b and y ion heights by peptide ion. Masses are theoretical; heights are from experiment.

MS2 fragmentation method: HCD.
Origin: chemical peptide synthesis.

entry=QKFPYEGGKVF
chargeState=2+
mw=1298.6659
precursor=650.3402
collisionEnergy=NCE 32
166.09		32 y1
257.16		31 b2
265.15		22 y2
393.25		8 y3
404.23		78 b3
448.73		8 y8^2+
450.27		6 y4
507.29		25 y5
518.27		9 b9^2+
567.80		45 b10^2+
636.34		19 y6
664.35		16 b5
793.39		26 b6
799.40		13 y7
850.41		26 b7
896.45		100 y8
907.43		45 b8
1035.53		47 b9
1043.52		54 y9

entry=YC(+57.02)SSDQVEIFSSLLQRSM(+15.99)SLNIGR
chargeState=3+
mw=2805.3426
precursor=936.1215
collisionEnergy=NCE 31
175.12		11 y1
232.14		3 y2
324.10		81 b2
345.22		5 y3
411.13		13 b3
525.28		5 y9^2+
572.35		5 y5
613.19		8 b5
645.85		6 y11^2+
659.38		6 y6
741.25		5 b6
745.91		6 y13^2+
789.43		23 y14^2+
840.32		5 b7
862.96		45 y15^2+
893.45		5 y8
919.50		42 y16^2+
984.02		94 y17^2+
1033.56		52 y18^2+
1097.59		24 y19^2+
1155.10		26 y20^2+
1198.62		27 y21^2+
1242.13		100 y22^2+
1322.15		11 y23^2+

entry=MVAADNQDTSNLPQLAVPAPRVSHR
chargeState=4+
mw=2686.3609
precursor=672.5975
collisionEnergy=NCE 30
175.12		5 y1
231.12		6 b2
302.15		3 b3
460.26		7 y8^2+
476.61		21 y13^3+
509.80		5 y9^2+
545.32		16 y10^2+
601.86		20 y11^2+
665.89		13 y12^2+
714.42		100 y13^2+
730.32		1 b7
770.96		4 y14^2+
827.98		4 y15^2+
845.35		2 b8
871.49		2 y16^2+
919.52		2 y8
922.02		2 y17^2+
1147.47		3 b11
1260.55		2 b12

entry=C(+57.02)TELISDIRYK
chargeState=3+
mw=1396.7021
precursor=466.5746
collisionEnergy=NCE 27
147.11		10 y1
262.09		21 b2
290.18		88 y4^2+
347.70		5 y5^2+
391.13		27 b3
391.21		43 y6^2+
447.76		41 y7^2+
466.28		100 y3
504.21		29 b4
504.30		32 y8^2+
568.82		61 y9^2+
579.36		22 y4
617.30		5 b5
619.34		36 y10^2+
694.39		24 y5
781.42		74 y6
894.50		23 y7

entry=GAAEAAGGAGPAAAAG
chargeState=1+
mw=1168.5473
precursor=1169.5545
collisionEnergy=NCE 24
289.15		1 y4
400.18		3 b5
457.24		33 y6
471.22		5 b6
514.26		72 y7
528.24		5 b7
585.30		21 y8
642.32		29 y9
656.30		46 b9
699.34		53 y10
713.32		44 b10
770.38		27 y11
810.37		6 b11
841.42		15 y12
881.41		41 b12
952.45		94 b13
970.46		7 y13
1023.49		100 b14
1041.50		9 y14
1094.52		83 b15

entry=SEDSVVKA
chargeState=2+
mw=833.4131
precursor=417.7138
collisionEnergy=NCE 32
217.08		70 b2
218.15		100 y2
317.22		43 y3
332.11		18 b3
416.29		8 y4
419.14		6 b4
503.32		18 y5
618.35		52 y6
747.39		8 y7

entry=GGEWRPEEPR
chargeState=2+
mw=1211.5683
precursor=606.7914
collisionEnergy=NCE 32
115.05		1 b2
175.12		11 y1
244.09		2 b3
272.17		100 y2
392.21		1 y6^2+
401.21		6 y3
430.17		2 b4
485.25		25 y7^2+
586.27		10 b5
627.31		26 y5
812.37		13 b7
941.41		61 b8
1038.46		2 b9

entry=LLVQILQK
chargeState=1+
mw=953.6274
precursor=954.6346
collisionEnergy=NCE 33
147.11		5 y1
227.18		67 b2
275.17		16 y2
326.24		32 b3
388.26		43 y3
454.30		100 b4
501.34		33 y4
567.39		75 b5
629.40		18 y5
680.47		17 b6
728.47		17 y6
808.53		5 b7